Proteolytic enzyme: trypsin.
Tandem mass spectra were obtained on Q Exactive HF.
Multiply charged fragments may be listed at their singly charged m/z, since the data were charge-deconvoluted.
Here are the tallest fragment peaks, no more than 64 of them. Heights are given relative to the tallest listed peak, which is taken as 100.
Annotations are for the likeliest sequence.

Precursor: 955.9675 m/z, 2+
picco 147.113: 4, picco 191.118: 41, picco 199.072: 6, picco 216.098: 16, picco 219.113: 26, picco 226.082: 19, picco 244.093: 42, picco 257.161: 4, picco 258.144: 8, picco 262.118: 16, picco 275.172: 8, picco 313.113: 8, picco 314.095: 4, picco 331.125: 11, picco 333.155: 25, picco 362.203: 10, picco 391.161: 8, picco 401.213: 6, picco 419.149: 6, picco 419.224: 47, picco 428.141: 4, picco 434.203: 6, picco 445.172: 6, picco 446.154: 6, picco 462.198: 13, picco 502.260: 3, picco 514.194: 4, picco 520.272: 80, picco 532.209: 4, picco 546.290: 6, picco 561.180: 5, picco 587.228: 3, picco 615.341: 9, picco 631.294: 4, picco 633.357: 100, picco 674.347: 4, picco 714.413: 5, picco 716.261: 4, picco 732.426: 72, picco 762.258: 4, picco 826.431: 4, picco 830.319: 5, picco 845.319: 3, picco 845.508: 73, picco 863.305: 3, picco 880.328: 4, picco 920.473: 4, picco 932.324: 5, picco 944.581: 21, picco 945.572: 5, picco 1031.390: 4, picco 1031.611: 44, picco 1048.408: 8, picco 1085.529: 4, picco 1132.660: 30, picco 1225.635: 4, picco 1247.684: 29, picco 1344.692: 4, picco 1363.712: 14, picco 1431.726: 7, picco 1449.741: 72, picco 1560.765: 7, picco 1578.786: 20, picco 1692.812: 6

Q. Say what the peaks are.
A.
y1 +K 147.11
y2 +Q 275.17
y3 +S 362.20
y4 +G 419.22
y5 +T 520.27
y6 +L 633.36
y7 +V 732.43
y8 +I 845.51
y9 +V 944.58
y10 +S 1031.61
y11 +T 1132.66
y12 +D 1247.68
y14 +SD 1449.74
y15 +E 1578.79
b2 +AF 219.11
b3 +N 333.16
b4 +E 462.20
b8 880.33
y2-18 257.16
y2-17 258.14
y4-18 401.21
y5-18 502.26
y6-18 615.34
y7-18 714.41
y13-18 1344.69
y14-18 1431.73
y15-18 1560.77
b4-17 445.17
b5-17 532.21
b7-17 762.26
b8-17 863.31
a2 191.12
a4 434.20
int SQ 216.10
int NE-18 226.08
int NE 244.09
int FN 262.12
int NES-18 313.11
int NES 331.13
int FNE 391.16
int NESD 446.15

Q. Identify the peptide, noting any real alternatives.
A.
1. AFNESDDTSVIVLTGSQK [0.99]

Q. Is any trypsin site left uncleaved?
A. Zero.